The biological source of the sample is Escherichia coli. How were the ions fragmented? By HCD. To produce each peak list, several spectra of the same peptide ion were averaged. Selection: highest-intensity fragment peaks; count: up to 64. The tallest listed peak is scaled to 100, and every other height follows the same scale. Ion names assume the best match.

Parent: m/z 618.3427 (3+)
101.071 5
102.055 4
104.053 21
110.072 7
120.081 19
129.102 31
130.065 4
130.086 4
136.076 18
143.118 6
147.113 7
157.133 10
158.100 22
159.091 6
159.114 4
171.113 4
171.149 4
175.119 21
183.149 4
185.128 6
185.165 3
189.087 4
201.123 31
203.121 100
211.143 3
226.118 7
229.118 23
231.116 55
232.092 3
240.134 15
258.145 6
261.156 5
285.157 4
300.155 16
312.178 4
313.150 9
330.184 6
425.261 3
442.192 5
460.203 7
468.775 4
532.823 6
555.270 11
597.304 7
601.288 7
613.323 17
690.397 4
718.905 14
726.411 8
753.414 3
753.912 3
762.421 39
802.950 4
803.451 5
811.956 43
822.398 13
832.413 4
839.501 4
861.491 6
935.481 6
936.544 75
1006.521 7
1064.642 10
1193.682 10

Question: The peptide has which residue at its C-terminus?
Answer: Arginine (R)

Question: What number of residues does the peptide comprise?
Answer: Residues: 17.

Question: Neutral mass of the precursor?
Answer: Taking the proton mass 1.00728 off the m/z and then multiplying by 3 gives 1852.006 Da.

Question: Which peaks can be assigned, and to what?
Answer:
  175.12 y1 +R
  312.18 y2 +H
  425.26 y3 +L
  613.32 y5 +GM
  726.41 y6 +L
  936.54 y8 +PL
  468.78 y8 2+
  1064.64 y9 +K
  532.82 y9 2+
  1193.68 y10 +E
  690.40 y12 2+ +SV
  718.91 y13 2+ +G
  762.42 y14 2+ +S
  811.96 y15 2+ +V
  861.49 y16 2+ +V
  231.12 b2 +MV
  330.18 b3 +V
  753.41 y14-H2O 2+
  753.91 y14-NH3 2+
  802.95 y15-H2O 2+
  203.12 a2
  143.12 LG-CO internal
  171.11 LG internal
  183.15 PL-CO internal
  201.12 VE-CO internal
  211.14 PL internal
  229.12 VE internal
  232.09 SGS internal
  240.13 EK-H2O internal
  258.15 EK internal
  102.06 imm(E)
  104.05 imm(M)
  110.07 imm(H)
  803.45 y15-H2O 2+ 13C

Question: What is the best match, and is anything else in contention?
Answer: MVVSGSVEKPLLGMLHR
Est. probability: 99%

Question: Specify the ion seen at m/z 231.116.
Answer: The m/z 231.116 peak is b2, meaning the first 2 residues (MV), charge 1+.

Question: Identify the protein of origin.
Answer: 23S rRNA (uracil(747)-C(5))-methyltransferase RlmC (rlmC, P75817), residues 61 to 77.

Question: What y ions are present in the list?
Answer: y1, y2, y3, y5, y6, y8, y9, y10, y12, y13, y14, y15 and y16.